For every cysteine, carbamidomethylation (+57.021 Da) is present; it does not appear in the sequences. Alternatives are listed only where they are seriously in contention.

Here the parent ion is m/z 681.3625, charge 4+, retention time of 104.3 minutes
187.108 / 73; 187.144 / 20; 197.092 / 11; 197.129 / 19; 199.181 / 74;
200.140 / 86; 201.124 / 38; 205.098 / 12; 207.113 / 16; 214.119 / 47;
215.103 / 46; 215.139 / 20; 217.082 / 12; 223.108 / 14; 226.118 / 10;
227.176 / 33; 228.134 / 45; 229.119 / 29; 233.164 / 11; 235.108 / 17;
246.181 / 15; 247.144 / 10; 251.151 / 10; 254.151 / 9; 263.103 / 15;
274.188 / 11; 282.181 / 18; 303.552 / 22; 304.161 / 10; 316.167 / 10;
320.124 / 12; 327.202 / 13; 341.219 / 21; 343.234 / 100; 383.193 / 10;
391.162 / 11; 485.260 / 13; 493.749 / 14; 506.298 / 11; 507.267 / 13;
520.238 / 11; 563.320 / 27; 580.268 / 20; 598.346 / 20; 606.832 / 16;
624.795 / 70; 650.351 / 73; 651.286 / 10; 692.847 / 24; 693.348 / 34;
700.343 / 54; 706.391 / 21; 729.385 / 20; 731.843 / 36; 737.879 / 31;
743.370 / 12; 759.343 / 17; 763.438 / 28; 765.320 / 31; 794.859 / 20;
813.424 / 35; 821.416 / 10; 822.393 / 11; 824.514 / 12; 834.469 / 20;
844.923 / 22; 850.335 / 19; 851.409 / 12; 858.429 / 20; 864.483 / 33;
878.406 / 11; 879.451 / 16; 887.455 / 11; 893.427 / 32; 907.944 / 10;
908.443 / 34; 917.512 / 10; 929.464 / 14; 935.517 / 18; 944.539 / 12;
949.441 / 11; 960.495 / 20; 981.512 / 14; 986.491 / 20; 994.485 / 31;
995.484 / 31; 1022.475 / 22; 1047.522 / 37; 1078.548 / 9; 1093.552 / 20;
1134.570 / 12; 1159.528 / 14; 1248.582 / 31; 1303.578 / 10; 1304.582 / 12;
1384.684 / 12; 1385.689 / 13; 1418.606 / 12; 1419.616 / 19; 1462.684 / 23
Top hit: LLPLHHLMEAGFDVDVATLSGYPVK 0.99
Elemental formula: C126H196N30O35S; Precursor error: +0.3 ppm; Protein match: Protein/nucleic acid deglycase HchA (hchA, P64312); Position in protein: 83-107; Neutral mass: 2721.421 Da
What each peak is:
199.18: a2
227.18: b2
246.18: y2
320.12: internal GFD
343.23: y3
391.16: internal AGFD
485.26: internal PLHH
506.30: y4
563.32: y5
598.35: internal PLHHL
606.83: b11²⁺
650.35: y6
729.39: internal PLHHLM
737.88: b13²⁺
763.44: y7
824.51: b7
844.92: b15²⁺
864.48: y8
917.51: y9-H2O
935.52: y9
1134.57: y21-H2O²⁺

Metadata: Sample species: Staphylococcus aureus. Sample details: strain: SA191REV (sequence type 239); material: cells; medium: LB. Digested with trypsin. The experiment used Q Exactive HF as its mass spectrometer.